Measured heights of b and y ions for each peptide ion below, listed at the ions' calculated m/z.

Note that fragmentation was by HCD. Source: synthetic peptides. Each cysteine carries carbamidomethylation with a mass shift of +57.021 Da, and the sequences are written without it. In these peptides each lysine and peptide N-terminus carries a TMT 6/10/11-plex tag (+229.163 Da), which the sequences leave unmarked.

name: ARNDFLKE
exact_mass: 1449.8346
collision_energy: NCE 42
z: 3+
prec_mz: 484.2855
No. | mz | Relative intensity | ion
1 | 148.060 | 50 | y1
2 | 229.158 | 160 | b2^2
3 | 286.179 | 90 | b3^2
4 | 301.207 | 80 | b1
5 | 343.693 | 1000 | b4^2
6 | 417.227 | 90 | b5^2
7 | 457.308 | 40 | b2
8 | 473.769 | 60 | b6^2
9 | 505.318 | 430 | y2
10 | 571.351 | 20 | b3
11 | 618.402 | 230 | y3
12 | 686.378 | 120 | b4
13 | 765.471 | 200 | y4
14 | 833.447 | 50 | b5
15 | 880.498 | 20 | y5
16 | 946.531 | 50 | b6
17 | 994.541 | 20 | y6

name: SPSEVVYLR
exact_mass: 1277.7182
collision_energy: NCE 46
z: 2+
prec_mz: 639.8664
No. | mz | Relative intensity | ion
1 | 175.119 | 750 | y1
2 | 288.203 | 110 | y2
3 | 317.202 | 370 | b1
4 | 414.255 | 10 | b2
5 | 451.266 | 80 | y3
6 | 501.287 | 90 | b3
7 | 550.335 | 60 | y4
8 | 630.330 | 1000 | b4
9 | 649.403 | 130 | y5
10 | 729.398 | 480 | b5
11 | 778.446 | 30 | y6
12 | 828.466 | 160 | b6
13 | 865.478 | 60 | y7
14 | 962.531 | 100 | y8
15 | 991.530 | 20 | b7

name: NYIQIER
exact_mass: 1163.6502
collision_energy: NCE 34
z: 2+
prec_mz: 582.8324
No. | mz | Relative intensity | ion
1 | 175.119 | 1000 | y1
2 | 304.162 | 50 | y2
3 | 344.213 | 230 | b1
4 | 417.246 | 40 | y3
5 | 507.276 | 340 | b2
6 | 545.304 | 70 | y4
7 | 620.361 | 400 | b3
8 | 658.388 | 100 | y5
9 | 748.419 | 550 | b4
10 | 821.452 | 130 | y6
11 | 861.503 | 200 | b5
12 | 990.546 | 250 | b6

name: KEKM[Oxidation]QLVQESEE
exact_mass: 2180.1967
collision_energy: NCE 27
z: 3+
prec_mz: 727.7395
No. | mz | Relative intensity | ion
1 | 148.060 | 432 | y1
2 | 277.103 | 108 | y2
3 | 358.739 | 108 | b2^2
4 | 364.135 | 216 | y3
5 | 493.178 | 135 | y4
6 | 537.368 | 81 | b3^2
7 | 610.886 | 108 | b4^2
8 | 621.236 | 243 | y5
9 | 674.915 | 135 | b5^2
10 | 731.457 | 594 | b6^2
11 | 780.991 | 1000 | b7^2
12 | 845.020 | 784 | b8^2
13 | 909.542 | 703 | b9^2
14 | 953.058 | 405 | b10^2
15 | 1017.579 | 270 | b11^2

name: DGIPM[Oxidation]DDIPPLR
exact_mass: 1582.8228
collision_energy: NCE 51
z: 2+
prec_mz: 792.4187
No. | mz | Relative intensity | ion
1 | 175.119 | 630 | y1
2 | 288.203 | 30 | y2
3 | 345.197 | 760 | b1
4 | 385.256 | 140 | y3
5 | 402.219 | 1000 | b2
6 | 482.309 | 460 | y4
7 | 515.303 | 420 | b3
8 | 595.393 | 430 | y5
9 | 612.355 | 20 | b4
10 | 710.420 | 60 | y6
11 | 825.446 | 10 | y7

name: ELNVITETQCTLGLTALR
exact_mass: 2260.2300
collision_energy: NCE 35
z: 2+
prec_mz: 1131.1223
No. | mz | Relative intensity | ion
1 | 175.119 | 320 | y1
2 | 288.203 | 60 | y2
3 | 359.213 | 650 | b1
4 | 460.288 | 100 | y4
5 | 472.297 | 420 | b2
6 | 573.372 | 40 | y5
7 | 586.340 | 1000 | b3
8 | 630.393 | 180 | y6
9 | 685.408 | 820 | b4
10 | 743.477 | 110 | y7
11 | 798.492 | 570 | b5
12 | 844.525 | 100 | y8
13 | 899.540 | 180 | b6
14 | 1004.556 | 160 | y9
15 | 1028.583 | 310 | b7
16 | 1129.630 | 140 | b8
17 | 1132.614 | 150 | y10
18 | 1233.662 | 370 | y11
19 | 1257.689 | 90 | b9
20 | 1362.705 | 250 | y12
21 | 1417.719 | 50 | b10
22 | 1463.752 | 810 | y13
23 | 1518.767 | 30 | b11
24 | 1576.836 | 680 | y14
25 | 1631.851 | 80 | b12
26 | 1675.905 | 250 | y15
27 | 1688.873 | 60 | b13
28 | 1789.948 | 250 | y16
29 | 1903.032 | 210 | y17

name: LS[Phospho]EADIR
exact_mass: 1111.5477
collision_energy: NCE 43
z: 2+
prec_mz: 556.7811
No. | mz | Relative intensity | ion
1 | 175.119 | 370 | y1
2 | 288.203 | 1000 | y2
3 | 343.254 | 100 | b1
4 | 474.267 | 30 | y4
5 | 603.310 | 10 | y5

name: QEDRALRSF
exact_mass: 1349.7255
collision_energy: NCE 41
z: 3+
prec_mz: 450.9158
No. | mz | Relative intensity | ion
1 | 120.081 | 980 | imm(F)
2 | 166.086 | 470 | y1
3 | 253.118 | 190 | y2
4 | 358.229 | 1000 | b1
5 | 375.224 | 530 | y6^2
6 | 379.703 | 620 | b4^2
7 | 409.219 | 290 | y3
8 | 415.222 | 300 | b5^2
9 | 432.738 | 260 | y7^2
10 | 471.764 | 270 | b6^2
11 | 487.271 | 890 | b2
12 | 497.259 | 60 | y8^2
13 | 522.303 | 520 | y4
14 | 593.341 | 770 | y5
15 | 602.298 | 870 | b3
16 | 758.399 | 40 | b4
17 | 829.437 | 230 | b5
18 | 942.521 | 50 | b6

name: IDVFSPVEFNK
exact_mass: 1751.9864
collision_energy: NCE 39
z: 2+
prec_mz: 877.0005
No. | mz | Relative intensity | ion
1 | 343.254 | 240 | b1
2 | 376.276 | 230 | y1
3 | 458.281 | 1000 | b2
4 | 490.319 | 180 | y2
5 | 557.350 | 320 | b3
6 | 637.387 | 200 | y3
7 | 704.418 | 220 | b4
8 | 766.430 | 120 | y4
9 | 791.450 | 190 | b5
10 | 865.498 | 20 | y5
11 | 888.503 | 20 | b6
12 | 962.551 | 230 | y6
13 | 987.571 | 50 | b7
14 | 1049.583 | 110 | y7
15 | 1116.614 | 60 | b8
16 | 1196.651 | 80 | y8
17 | 1263.682 | 20 | b9
18 | 1295.720 | 50 | y9
19 | 1377.725 | 20 | b10
20 | 1410.747 | 50 | y10